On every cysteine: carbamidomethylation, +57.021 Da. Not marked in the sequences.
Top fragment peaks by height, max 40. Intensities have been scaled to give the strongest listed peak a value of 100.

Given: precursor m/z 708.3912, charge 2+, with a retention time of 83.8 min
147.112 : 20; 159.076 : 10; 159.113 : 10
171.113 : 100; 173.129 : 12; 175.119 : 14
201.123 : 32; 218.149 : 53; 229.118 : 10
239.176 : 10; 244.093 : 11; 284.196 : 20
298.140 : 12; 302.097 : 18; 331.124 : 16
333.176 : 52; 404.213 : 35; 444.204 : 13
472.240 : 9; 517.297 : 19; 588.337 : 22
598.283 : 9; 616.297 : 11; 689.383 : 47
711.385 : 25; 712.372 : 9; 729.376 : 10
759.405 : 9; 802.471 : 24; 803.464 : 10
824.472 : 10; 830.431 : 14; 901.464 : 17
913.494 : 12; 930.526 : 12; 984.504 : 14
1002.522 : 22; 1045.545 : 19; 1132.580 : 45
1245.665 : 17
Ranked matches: {"AVLSDQLTALAN[Deamidated]AK": "99%"}
Modified residues: deamidation on N12
Formula: C61H106N16O22
Calculated mass: 1414.7668 Da
Protein: sulfate adenylyltransferase (cysN, Q1LJJ1)
Residues: 36-49
Protein's organism: Cupriavidus metallidurans
Assigned peaks:
147.112 → y1
218.149 → y2
333.176 → y3
404.213 → y4
517.297 → y5
588.337 → y6
689.383 → y7
802.471 → y8
930.526 → y9
1045.545 → y10
1132.580 → y11
1245.665 → y12
171.113 → b2
284.196 → b3
201.123 → y2-NH3
913.494 → y9-NH3
244.093 → int DQ
331.124 → int SDQ

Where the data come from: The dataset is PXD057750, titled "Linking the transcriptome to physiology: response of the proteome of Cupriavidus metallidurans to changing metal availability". Biological source: Cupriavidus metallidurans CH34. Sample conditions: medium: Tris-buffered mineral salt medium with sodium gluconate. Digestion of the proteins employed trypsin. Fragmentation: HCD; instrument: Orbitrap Exploris 480.